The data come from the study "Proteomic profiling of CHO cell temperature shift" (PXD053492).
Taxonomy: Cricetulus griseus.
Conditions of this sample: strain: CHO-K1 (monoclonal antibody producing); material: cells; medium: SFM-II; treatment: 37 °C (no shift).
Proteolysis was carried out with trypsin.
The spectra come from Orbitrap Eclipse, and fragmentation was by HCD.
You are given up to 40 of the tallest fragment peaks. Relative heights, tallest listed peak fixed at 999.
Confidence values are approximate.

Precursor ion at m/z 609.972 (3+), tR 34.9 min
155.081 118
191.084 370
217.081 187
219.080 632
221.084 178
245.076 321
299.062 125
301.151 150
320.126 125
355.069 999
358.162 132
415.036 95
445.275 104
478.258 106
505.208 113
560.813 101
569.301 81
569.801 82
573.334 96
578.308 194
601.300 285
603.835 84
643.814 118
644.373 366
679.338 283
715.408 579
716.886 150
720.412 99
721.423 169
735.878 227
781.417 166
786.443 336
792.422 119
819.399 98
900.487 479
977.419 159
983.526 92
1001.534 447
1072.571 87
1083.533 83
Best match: DEILANGGSLSHHHGVGK (0.60) / something else (0.40)
Observed mass: 1826.894 Da
Assignments: a2 (217.08), b2 (245.08), b3 (358.16), y13++ (643.81), y14++ (679.34), y15++ (735.88), y16++ (792.42)